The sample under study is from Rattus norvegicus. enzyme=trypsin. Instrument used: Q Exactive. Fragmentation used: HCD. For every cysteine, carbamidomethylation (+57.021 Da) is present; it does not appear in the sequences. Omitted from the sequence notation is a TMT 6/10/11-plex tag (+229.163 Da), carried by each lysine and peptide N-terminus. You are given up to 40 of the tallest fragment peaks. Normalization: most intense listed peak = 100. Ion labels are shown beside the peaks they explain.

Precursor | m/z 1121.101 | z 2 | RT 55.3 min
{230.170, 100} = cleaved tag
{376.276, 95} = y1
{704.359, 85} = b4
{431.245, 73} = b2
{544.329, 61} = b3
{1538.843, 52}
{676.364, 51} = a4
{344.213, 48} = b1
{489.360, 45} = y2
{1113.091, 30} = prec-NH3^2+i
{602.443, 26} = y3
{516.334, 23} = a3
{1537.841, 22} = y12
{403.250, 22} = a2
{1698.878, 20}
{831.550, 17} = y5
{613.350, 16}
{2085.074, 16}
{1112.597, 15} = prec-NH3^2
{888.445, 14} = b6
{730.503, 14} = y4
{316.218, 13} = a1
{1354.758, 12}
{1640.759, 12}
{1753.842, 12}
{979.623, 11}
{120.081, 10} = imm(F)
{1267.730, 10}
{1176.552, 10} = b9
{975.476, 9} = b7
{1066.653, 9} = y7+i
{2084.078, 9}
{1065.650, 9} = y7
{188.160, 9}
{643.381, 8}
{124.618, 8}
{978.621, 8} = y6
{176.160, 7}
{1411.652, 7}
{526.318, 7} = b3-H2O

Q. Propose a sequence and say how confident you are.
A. NSLCPSSSNSFTQLLK
Probability correct: 99%